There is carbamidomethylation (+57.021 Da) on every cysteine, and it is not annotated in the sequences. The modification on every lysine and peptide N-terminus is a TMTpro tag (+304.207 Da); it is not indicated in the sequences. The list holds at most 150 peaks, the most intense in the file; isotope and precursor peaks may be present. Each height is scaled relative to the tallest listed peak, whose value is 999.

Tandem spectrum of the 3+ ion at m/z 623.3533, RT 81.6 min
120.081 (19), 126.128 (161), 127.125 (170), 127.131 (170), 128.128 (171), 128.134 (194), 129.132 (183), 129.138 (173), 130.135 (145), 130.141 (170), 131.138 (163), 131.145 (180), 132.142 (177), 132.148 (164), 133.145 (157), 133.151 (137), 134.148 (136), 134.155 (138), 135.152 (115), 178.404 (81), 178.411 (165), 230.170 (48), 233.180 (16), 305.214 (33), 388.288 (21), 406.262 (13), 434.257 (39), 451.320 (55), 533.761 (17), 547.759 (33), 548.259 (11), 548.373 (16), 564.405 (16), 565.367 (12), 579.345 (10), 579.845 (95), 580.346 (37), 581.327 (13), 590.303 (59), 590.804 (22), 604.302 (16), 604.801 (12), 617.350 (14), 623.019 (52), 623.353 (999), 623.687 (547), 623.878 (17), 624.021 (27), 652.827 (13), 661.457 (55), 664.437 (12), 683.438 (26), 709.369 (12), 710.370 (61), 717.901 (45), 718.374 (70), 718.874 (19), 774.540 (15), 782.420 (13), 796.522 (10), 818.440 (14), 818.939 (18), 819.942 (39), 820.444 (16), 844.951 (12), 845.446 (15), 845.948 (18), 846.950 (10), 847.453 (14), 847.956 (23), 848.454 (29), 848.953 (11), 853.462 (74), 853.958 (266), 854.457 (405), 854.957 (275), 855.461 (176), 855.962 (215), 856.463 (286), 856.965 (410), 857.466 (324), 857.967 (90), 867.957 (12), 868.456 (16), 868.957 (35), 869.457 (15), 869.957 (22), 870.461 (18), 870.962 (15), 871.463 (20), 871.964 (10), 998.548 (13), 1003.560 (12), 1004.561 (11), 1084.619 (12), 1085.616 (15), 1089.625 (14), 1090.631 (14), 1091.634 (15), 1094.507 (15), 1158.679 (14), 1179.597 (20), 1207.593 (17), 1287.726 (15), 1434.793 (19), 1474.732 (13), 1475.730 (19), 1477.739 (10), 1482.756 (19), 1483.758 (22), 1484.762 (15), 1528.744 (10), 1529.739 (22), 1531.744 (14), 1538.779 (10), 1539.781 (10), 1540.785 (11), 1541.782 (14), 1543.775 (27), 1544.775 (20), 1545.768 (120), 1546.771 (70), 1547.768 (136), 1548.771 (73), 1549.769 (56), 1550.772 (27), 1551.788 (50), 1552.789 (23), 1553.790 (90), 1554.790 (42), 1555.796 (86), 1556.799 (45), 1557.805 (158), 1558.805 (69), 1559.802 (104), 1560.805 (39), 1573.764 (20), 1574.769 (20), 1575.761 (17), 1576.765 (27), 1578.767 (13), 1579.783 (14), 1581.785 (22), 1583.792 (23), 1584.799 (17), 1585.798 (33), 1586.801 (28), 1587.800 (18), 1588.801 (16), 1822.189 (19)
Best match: unidentified
Observed mass: 1867.038 Da

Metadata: Species: Homo sapiens. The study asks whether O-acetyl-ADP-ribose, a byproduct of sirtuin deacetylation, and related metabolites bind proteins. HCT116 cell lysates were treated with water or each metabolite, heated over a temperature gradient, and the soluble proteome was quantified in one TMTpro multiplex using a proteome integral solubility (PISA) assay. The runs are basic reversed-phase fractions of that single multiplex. Sample conditions: strain: HCT116; material: cell lysate; extract: soluble fraction after 48-58 °C heat gradient; multiplexed treatments: water control, O-acetyl-ADP-ribose, ADP-ribose, nicotinamide, NAD, AMP (1 mM each). Digestion of the proteins employed trypsin. For these measurements the instrument was Orbitrap Fusion Lumos and fragmentation was done by HCD.